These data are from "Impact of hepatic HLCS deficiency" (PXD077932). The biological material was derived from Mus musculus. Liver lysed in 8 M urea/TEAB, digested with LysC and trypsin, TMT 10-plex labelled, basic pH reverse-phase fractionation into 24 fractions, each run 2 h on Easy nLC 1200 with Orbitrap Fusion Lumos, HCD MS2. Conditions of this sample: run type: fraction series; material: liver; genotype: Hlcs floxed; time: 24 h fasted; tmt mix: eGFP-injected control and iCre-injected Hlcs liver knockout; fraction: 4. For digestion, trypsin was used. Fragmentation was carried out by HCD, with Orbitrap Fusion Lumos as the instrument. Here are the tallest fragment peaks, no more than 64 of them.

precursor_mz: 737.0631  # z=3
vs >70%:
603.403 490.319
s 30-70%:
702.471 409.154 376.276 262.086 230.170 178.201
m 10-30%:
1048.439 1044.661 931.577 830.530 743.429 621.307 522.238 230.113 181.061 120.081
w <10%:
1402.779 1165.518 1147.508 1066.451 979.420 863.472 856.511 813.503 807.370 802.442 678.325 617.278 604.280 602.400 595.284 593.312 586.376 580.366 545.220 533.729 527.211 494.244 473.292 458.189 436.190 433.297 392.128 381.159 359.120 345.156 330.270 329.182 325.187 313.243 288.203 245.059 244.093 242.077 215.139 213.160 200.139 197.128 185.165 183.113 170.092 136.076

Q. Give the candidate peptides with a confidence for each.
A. NM[+15.9949]FLVGEGDSVITQVLNK[+229.1629]
Confidence: 99%

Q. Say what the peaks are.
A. y1+ 376.276, y2+ 490.319, y3+ 603.403, y4+ 702.471, y5+ 830.530, y6+ 931.577, y7+ 1044.661, b2+ 262.086, b3+ 409.154, b4+ 522.238, b5+ 621.307, b6+ 678.325, b7+ 807.370, b9+ 979.420, b10+ 1066.451, b11+ 1165.518, y2-NH3+ 473.292, y3-NH3+ 586.376, y5-NH3+ 813.503, b2-NH3+ 245.059, b3-CH4SO+ 345.156, b3-NH3+ 392.128, b5-NH3+ 604.280, b10-H2O+ 1048.439, b11-H2O+ 1147.508, a3+ 381.159, a4+ 494.244, a5+ 593.312, internal-LV-CO 185.165, internal-IT-H2O 197.128, internal-LV 213.160, internal-IT 215.139, internal-TQ 230.113, internal-GEG 244.093, internal-TQV 329.182, internal-GEGD 359.120, imm. F 120.081, cleaved tag 230.170

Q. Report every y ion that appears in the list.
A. y1, y2, y3, y4, y5, y6 and y7.

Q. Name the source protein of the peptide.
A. PC4 and SFRS1-interacting protein (Psip1, Q99JF8), residues 423 to 440.